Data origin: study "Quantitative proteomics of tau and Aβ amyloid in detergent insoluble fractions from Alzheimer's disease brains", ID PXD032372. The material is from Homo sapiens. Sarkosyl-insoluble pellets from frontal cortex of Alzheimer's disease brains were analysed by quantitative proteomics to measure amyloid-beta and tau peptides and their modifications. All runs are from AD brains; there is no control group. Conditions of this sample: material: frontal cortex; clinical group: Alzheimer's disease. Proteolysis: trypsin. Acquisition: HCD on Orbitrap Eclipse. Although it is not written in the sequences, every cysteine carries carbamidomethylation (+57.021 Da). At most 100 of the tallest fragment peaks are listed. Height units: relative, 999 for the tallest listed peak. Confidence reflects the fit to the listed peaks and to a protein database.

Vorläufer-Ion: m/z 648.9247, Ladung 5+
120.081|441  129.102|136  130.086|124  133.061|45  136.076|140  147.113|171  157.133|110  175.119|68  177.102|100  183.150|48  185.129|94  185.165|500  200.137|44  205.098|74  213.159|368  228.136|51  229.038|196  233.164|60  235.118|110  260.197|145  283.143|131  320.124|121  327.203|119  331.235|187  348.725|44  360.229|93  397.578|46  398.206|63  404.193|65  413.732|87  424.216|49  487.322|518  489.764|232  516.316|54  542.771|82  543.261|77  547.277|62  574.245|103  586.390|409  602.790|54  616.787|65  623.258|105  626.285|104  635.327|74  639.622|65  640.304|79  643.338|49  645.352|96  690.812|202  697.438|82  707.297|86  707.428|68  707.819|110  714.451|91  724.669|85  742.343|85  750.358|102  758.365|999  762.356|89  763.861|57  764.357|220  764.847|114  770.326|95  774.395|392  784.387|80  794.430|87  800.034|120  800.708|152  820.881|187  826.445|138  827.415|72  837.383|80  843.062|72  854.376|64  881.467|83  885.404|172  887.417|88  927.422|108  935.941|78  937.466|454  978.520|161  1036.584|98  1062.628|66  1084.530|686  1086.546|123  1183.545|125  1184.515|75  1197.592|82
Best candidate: LATDKNDPHLCDFIETHYLNEQVK(+27.99)AIK
Conf.: high, 90%
Other contenders: none
Monoisotopic mass: 3239.5921 Da; Share of listed intensity explained: 41%; Backbone bonds with an ion: 15 of 26; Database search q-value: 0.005; Source protein: Ferritin heavy chain (FTH1, P02794); Taxon: Homo sapiens
Fragment ions:
147.113	y1
260.197	y2
331.235	y3
487.322	y4
586.390	y5
714.451	y6
185.129	b2
643.338	b6
758.365	b7
690.812	b12²⁺
764.357	b13²⁺
820.881	b14²⁺
885.404	b15²⁺
935.941	b16²⁺
800.034	b20³⁺
843.062	b21³⁺
129.102	y1-H2O
130.086	y1-NH3
413.732	y7-NH3²⁺
927.422	b16-NH3²⁺
157.133	a2
327.203	VK(+27.99)A internal
623.258	PHLCD internal
770.326	PHLCDF internal
120.081	immonium F
136.076	immonium Y